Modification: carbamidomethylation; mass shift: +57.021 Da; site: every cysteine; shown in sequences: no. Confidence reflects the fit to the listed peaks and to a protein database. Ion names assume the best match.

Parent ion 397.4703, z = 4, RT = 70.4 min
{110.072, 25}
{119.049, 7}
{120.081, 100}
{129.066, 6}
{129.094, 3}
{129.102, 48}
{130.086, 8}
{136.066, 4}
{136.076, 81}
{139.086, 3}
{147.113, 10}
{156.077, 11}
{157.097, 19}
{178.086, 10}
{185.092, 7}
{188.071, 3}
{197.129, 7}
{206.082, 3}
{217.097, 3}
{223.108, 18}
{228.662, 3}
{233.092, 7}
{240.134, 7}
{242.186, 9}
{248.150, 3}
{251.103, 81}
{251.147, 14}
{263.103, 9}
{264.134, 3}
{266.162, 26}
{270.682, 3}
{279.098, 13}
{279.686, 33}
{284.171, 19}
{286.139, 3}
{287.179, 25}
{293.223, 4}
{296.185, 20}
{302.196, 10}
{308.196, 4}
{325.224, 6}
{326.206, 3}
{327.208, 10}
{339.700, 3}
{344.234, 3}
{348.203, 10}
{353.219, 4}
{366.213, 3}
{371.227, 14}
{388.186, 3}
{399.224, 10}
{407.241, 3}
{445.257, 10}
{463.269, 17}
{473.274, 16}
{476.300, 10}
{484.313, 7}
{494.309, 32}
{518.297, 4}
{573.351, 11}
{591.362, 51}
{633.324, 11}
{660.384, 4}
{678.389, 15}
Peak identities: 110.072 [immonium H] | 120.081 [immonium F] | 129.102 [y1-H2O+] | 130.086 [y1-NH3+] | 136.076 [immonium Y] | 147.113 [y1+] | 157.097 [int SP-CO] | 185.092 [int SP] | 223.108 [int YS-CO] | 233.092 [int YS-H2O] | 242.186 [b2+] | 251.103 [int YS] | 263.103 [int FD] | 266.162 [y2-H2O+] | 279.098 [int DY] | 284.171 [y2+] | 296.185 [y5++] | 308.196 [int PPL] | 339.700 [y6++] | 348.203 [int PLH] | 353.219 [b3-H2O+] | 371.227 [b3+] | 445.257 [int PPLH] | 476.300 [y4-H2O+] | 484.313 [b4+] | 494.309 [y4+] | 518.297 [int KELF] | 591.362 [y5+] | 660.384 [y6-H2O+] | 678.389 [y6+]
Top hit: LKELFDYSPPLHK
Reliability: confident
Molecular formula: C76H115N17O20; Calculated monoisotopic mass: 1585.8504 Da; Precursor mass error: +1.0 ppm; Share of listed intensity explained: 72%; Bond coverage: 8 of 12; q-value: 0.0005; Observed mass: 1585.852 Da

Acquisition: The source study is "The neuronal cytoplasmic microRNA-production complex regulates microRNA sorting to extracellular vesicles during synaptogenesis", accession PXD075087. Sample: Rattus norvegicus. Digestion: trypsin. Tandem mass spectra were obtained on Q Exactive Plus.